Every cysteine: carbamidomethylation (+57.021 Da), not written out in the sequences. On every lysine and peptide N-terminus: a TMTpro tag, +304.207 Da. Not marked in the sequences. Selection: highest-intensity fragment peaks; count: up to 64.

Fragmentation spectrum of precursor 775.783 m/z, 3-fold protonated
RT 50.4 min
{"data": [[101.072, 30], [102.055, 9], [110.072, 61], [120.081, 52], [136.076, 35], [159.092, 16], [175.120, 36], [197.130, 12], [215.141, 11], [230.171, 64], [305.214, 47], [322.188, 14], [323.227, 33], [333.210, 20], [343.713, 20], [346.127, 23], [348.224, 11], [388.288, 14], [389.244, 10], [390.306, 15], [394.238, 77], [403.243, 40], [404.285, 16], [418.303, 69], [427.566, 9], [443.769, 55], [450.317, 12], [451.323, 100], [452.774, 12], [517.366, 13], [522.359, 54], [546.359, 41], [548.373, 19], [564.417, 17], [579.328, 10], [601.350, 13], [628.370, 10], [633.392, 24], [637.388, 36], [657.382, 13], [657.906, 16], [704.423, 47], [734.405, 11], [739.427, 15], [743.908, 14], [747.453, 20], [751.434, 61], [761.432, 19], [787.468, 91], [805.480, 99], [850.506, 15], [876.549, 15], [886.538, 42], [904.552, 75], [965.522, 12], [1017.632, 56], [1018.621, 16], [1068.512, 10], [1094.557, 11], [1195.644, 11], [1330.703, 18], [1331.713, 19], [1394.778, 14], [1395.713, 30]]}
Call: IQSATVLLTEDVNDAK - secure
Mods: only the fixed ones; Theoretical neutral mass: 2324.3084 Da; Explained intensity: 53%; Bonds covered: 14 of 15; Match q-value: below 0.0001; Organism: Mus musculus; Residues the ladder does not order: L8-T9
Interpreted peaks:
101.072 immonium Q
102.055 immonium E
197.130 internal LT-18
215.141 internal LT
305.214 intact tag
346.127 internal TED
390.306 a1
418.303 b1
451.323 y1
522.359 y2
546.359 b2
633.392 b3
637.388 y3
704.423 b4
734.405 y4-17
751.434 y4
787.468 b5-18
805.480 b5
850.506 y5
876.549 a6
886.538 b6-18
904.552 b6
965.522 y6
1017.632 b7
1094.557 y7

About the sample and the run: The sample comes from Mus musculus. The sample: material: medial prefrontal cortex. Digestion of the proteins employed trypsin. Data acquired on Orbitrap Fusion Lumos.